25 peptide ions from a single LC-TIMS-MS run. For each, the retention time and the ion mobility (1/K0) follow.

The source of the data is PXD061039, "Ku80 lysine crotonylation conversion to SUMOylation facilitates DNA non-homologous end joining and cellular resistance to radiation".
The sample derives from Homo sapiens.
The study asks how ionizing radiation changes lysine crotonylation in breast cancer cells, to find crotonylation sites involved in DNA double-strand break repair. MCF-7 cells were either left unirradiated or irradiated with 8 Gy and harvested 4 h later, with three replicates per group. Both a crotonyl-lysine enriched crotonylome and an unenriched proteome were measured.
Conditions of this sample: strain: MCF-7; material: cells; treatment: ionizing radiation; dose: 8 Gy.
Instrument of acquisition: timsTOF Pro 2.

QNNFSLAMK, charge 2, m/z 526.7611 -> 1/K0 0.886, RT 22.6 min
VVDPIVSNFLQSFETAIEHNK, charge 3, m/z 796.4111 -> 1/K0 1.009, RT 86.1 min
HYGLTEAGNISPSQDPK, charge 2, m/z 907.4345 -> 1/K0 1.123, RT 17.9 min
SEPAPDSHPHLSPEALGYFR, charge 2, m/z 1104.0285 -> 1/K0 1.224, RT 37.0 min
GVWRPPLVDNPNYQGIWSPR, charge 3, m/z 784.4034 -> 1/K0 0.946, RT 60.3 min
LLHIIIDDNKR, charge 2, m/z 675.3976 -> 1/K0 1.016, RT 21.0 min
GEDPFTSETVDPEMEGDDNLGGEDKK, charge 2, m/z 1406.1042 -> 1/K0 1.309, RT 41.9 min
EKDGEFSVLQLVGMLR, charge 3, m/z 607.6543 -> 1/K0 0.830, RT 80.6 min
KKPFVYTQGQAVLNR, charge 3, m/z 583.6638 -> 1/K0 0.803, RT 15.8 min
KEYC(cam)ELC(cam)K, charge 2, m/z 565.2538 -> 1/K0 0.865, RT 3.3 min
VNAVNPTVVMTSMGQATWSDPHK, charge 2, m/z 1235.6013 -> 1/K0 1.325, RT 55.3 min
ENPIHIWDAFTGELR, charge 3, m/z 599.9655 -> 1/K0 0.842, RT 72.5 min
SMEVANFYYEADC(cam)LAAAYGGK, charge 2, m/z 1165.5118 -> 1/K0 1.255, RT 76.6 min
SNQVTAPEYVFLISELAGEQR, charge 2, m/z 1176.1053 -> 1/K0 1.281, RT 81.8 min
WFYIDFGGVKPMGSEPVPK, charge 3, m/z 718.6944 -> 1/K0 0.937, RT 68.1 min
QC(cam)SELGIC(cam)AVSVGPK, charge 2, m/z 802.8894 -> 1/K0 1.055, RT 36.0 min
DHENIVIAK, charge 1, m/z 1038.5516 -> 1/K0 1.159, RT 8.5 min
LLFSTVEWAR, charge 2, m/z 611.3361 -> 1/K0 0.928, RT 57.6 min
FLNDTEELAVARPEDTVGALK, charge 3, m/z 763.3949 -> 1/K0 1.000, RT 51.3 min
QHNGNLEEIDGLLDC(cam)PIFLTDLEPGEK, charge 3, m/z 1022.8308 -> 1/K0 1.050, RT 81.2 min
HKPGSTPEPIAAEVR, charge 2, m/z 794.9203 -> 1/K0 1.045, RT 8.1 min
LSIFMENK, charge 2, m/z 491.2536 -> 1/K0 0.828, RT 33.0 min
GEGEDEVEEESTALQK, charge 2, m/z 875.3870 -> 1/K0 1.071, RT 21.6 min
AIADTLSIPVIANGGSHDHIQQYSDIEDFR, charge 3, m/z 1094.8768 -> 1/K0 1.242, RT 63.6 min
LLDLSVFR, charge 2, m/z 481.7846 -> 1/K0 0.827, RT 58.8 min